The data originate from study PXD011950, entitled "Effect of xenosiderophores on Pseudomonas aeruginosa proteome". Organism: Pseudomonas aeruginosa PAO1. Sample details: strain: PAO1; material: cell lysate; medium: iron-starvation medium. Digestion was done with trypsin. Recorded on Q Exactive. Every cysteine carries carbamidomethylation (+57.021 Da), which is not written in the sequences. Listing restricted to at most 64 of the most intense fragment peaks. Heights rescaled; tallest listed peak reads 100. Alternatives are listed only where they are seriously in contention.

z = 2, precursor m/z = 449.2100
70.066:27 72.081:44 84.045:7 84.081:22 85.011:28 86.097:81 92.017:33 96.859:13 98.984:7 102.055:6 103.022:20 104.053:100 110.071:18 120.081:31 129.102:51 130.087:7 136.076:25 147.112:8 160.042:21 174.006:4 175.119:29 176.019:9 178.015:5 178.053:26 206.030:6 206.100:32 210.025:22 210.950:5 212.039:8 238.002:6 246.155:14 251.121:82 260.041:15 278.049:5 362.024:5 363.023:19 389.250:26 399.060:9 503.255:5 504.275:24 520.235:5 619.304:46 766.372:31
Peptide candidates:
1) MFDDTLR - secure
Molecular formula: C38H60N10O13S; Theoretical neutral mass: 896.4062 Da; Precursor mass error: -0.8 ppm; Matched intensity: 46%; Backbone bonds with an ion: 5 of 6; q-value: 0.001; Protein's organism: Pseudomonas aeruginosa; Measured neutral mass: 896.405 Da
Marked peaks:
70.066 27 unassigned
72.081 44 unassigned
84.045 7 unassigned
84.081 22 unassigned
85.011 28 unassigned
86.097 81 imm. L/I
92.017 33 unassigned
96.859 13 unassigned
98.984 7 unassigned
102.055 6 unassigned
103.022 20 unassigned
104.053 100 imm. M
110.071 18 unassigned
120.081 31 imm. F
129.102 51 unassigned
130.087 7 unassigned
136.076 25 unassigned
147.112 8 unassigned
160.042 21 unassigned
174.006 4 unassigned
175.119 29 y1
176.019 9 unassigned
178.015 5 unassigned
178.053 26 unassigned
206.030 6 unassigned
206.100 32 unassigned
210.025 22 unassigned
210.950 5 unassigned
212.039 8 unassigned
238.002 6 unassigned
246.155 14 unassigned
251.121 82 a2
260.041 15 unassigned
278.049 5 unassigned
362.024 5 unassigned
363.023 19 unassigned
389.250 26 y3
399.060 9 unassigned
503.255 5 unassigned
504.275 24 y4
520.235 5 unassigned
619.304 46 y5
766.372 31 y6